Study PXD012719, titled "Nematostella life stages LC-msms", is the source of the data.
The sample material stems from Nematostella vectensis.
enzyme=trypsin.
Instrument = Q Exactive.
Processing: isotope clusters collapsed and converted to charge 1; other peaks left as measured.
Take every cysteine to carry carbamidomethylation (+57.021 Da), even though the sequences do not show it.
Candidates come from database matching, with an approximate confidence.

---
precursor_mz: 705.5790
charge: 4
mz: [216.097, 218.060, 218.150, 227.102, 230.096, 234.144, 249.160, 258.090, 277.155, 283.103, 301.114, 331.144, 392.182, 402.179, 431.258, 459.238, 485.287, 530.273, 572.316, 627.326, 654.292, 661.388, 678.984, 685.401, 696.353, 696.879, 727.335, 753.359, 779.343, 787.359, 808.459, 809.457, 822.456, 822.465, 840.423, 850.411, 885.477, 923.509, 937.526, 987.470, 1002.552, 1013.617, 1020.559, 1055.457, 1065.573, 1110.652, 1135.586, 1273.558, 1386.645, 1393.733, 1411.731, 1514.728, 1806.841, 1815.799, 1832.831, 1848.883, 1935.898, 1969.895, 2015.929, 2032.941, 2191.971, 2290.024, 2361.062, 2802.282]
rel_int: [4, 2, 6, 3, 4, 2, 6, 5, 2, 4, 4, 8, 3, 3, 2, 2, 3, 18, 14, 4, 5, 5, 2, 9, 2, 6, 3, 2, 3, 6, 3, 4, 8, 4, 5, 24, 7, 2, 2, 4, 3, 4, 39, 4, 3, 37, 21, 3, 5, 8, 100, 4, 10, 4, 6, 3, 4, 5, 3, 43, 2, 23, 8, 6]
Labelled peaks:
- 218.150: y2
- 331.144: internal-CGI
- 402.179: internal-CGIA
- 459.238: b4
- 530.273: b5
- 627.326: b6
- 654.292: y5
- 753.359: y6
- 787.359: b7
- 850.411: y7
- 987.470: y8
- 1273.558: y11
- 1386.645: y12
- 1514.728: y13
- 1806.841: y15
- 1815.799: b16-17
- 1832.831: b16
- 1935.898: y16
- 1969.895: b17
- 2015.929: y17-17
- 2032.941: y17
- 2290.024: y19
- 2361.062: y20
Rank 1: KCGIAPCPEYEKLNGDHPVCFEAK (secure, 99%)
Modifications: only the fixed ones
Precursor mass error: -0.3 ppm
Share of listed intensity explained: 36%
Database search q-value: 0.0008
From protein: Uncharacterized protein (NEMVEDRAFT_v1g208719, A7S971)
Measured neutral mass: 2818.287 Da